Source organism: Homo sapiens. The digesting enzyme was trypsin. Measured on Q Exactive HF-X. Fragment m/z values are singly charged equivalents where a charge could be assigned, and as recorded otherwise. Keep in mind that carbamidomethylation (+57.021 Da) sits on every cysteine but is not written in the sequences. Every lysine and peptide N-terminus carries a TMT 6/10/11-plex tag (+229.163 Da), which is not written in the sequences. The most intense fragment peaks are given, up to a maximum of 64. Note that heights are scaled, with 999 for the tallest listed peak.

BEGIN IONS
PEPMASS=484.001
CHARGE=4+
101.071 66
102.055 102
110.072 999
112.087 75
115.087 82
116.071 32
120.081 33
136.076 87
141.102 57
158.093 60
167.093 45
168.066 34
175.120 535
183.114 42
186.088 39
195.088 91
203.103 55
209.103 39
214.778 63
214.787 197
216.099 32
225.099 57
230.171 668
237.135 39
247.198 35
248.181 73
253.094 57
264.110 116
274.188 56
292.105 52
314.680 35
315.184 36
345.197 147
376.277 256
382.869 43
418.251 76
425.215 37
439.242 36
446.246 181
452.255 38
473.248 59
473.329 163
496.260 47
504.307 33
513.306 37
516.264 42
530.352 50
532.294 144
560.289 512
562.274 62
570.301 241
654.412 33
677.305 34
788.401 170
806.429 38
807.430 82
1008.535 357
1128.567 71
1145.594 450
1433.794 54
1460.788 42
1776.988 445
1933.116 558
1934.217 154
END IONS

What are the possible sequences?
DTNIDHGQPRPPSNR 99%

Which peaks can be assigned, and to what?
110.07 imm. H, 230.17 cleaved tag, 175.12 y1, 560.29 b3, 1145.59 y10, 1008.54 y9, 570.30 y5, 446.25 b2, 788.40 b5, 345.20 b1, 532.29 a3, 195.09 int(HG), 418.25 a2, 112.09 imm. R-NH3, 1128.57 y10-NH3, 101.07 imm. Q, 158.09 y1-NH3, 473.25 y4, 253.09 int(DH), 225.10 int(DH-CO), 496.26 y9-NH3++, 167.09 int(HG-CO), 186.09 int(GQ), 806.43 y7-NH3, 439.24 int(GQPR), 216.10 int(TN)

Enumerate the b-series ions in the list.
b1, b2, b3 and b5.

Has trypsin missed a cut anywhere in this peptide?
The peptide contains none.